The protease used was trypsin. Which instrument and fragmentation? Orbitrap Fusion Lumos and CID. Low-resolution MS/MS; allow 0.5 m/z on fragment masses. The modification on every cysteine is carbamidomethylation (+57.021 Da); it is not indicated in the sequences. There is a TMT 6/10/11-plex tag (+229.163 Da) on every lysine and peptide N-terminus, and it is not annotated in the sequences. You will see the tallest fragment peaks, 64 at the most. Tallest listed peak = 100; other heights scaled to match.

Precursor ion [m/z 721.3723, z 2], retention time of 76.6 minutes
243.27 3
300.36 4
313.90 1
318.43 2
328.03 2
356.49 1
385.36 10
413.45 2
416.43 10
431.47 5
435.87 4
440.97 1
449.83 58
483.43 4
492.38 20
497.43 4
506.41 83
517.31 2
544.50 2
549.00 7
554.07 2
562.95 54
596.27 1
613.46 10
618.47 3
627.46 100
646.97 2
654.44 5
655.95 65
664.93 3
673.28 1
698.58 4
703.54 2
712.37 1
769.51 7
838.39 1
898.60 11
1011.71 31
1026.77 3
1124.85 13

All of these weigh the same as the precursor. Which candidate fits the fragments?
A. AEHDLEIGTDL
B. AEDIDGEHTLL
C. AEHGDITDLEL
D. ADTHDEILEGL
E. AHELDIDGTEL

D
Totals of matched b and y ions: 3 for A, 4 for B, 3 for C, 18 for D and 2 for E.

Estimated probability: 99%
Fragment ions: 300.36 (y(3)-H2O); 318.43 (y(3)); 385.36 (b(5)(2+)); 413.45 (y(4)-H2O); 416.43 (b(2)); 431.47 (y(4)); 449.83 (b(6)(2+)); 506.41 (b(7)(2+)); 544.50 (y(5)); 562.95 (b(8)(2+)); 627.46 (b(9)(2+)); 654.44 (b(4)); 655.95 (b(10)(2+)); 769.51 (b(5)); 898.60 (b(6)); 1011.71 (b(7)); 1026.77 (y(9)); 1124.85 (b(8))